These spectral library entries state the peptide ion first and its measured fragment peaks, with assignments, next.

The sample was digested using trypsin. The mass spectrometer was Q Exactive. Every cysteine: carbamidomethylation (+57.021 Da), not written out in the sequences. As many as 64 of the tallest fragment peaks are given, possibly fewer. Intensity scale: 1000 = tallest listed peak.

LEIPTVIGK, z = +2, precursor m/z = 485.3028
69.070   33,
72.081   51 imm. V,
80.531   14,
80.533   18,
80.536   19,
80.540   29,
84.045   13 imm. E-H2O,
84.081   65 imm. K-NH3,
86.097   1000 imm. L/I,
102.055   39 imm. E,
110.072   123,
120.081   12,
129.102   66 y1-H2O,
130.086   44 y1-NH3,
139.124   66,
147.113   55 y1,
159.077   13,
171.113   22 int(IG),
173.056   22,
181.097   27 int(PT-H2O),
183.149   35 int(IP-CO),
187.072   54,
199.108   31 int(PT),
199.181   131,
204.134   39 y2,
211.144   25 int(IP),
215.139   202 a2,
227.176   11,
235.120   17,
243.134   278 b2,
251.151   22,
262.140   43,
272.161   11,
280.166   59 int(PTV-H2O),
282.182   49,
298.176   114 int(PTV),
300.156   90,
317.219   76 y3,
330.193   36,
383.266   48,
411.260   59 int(IPTV),
416.288   27 y4,
464.219   21,
517.332   24 y5,
522.306   22,
550.299   24,
614.388   313 y6,
674.355   36,
676.357   83,
727.471   81 y7,
794.405   19,
795.410   34,
812.417   27,
856.514   24 y8
P(correct): 99%